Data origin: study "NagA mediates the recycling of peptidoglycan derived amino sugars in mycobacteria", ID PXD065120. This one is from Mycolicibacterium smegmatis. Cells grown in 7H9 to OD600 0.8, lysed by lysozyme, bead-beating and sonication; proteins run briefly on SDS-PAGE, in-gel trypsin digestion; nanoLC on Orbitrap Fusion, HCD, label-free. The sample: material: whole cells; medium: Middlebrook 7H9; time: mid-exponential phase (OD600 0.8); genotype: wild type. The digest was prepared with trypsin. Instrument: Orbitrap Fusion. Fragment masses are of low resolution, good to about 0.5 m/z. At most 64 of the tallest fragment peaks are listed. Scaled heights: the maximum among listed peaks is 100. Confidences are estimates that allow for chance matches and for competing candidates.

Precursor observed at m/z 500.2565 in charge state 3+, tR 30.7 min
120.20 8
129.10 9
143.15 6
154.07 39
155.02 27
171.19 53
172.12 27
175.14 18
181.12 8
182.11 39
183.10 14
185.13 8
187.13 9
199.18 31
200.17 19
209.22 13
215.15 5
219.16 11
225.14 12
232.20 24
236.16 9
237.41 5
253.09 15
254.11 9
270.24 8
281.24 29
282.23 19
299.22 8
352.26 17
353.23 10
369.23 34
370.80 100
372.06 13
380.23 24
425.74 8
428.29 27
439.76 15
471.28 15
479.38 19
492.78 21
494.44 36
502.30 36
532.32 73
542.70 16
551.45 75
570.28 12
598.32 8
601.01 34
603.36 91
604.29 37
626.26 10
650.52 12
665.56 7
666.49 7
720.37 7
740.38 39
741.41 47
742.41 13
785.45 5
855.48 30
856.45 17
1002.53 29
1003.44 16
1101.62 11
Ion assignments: 370.80 -> y6^2+; 603.36 -> y5; 551.45 -> y9^2+; 532.32 -> y4; 741.41 -> b7-H2O; 182.11 -> b2-H2O; 740.38 -> y6; 604.29 -> y5 iso1; 494.44 -> precursor-H2O^3+; 369.23 -> y3; 601.01 -> y10^2+; 855.48 -> y7; 1002.53 -> y8; 281.24 -> b3-H2O; 428.29 -> y7^2+; 232.20 -> y2; 380.23 -> b4-H2O or b7^2+; 492.78 -> y8-H2O^2+; 479.38 -> b5-H2O; 175.14 -> y1; 352.26 -> y3-NH3; 856.45 -> y7 iso1; 1003.44 -> y8 iso1; 439.76 -> b8-H2O^2+; 742.41 -> b7-H2O iso1; 650.52 -> y11^2+; 1101.62 -> y9; 120.20 -> imm(F); 299.22 -> b3; 185.13 -> y3^2+; 215.15 -> y2-NH3
Top candidate: QAVVVFDHAYHGR
P(correct): 99%
PTMs: none | Formula: C68H99N21O18 | Calculated monoisotopic mass: 1497.7477 Da | Precursor mass error: -0.0 ppm | Taxon: Mycolicibacterium smegmatis | Measured neutral mass: 1497.748 Da | Residues the ladder does not order: Q1-A2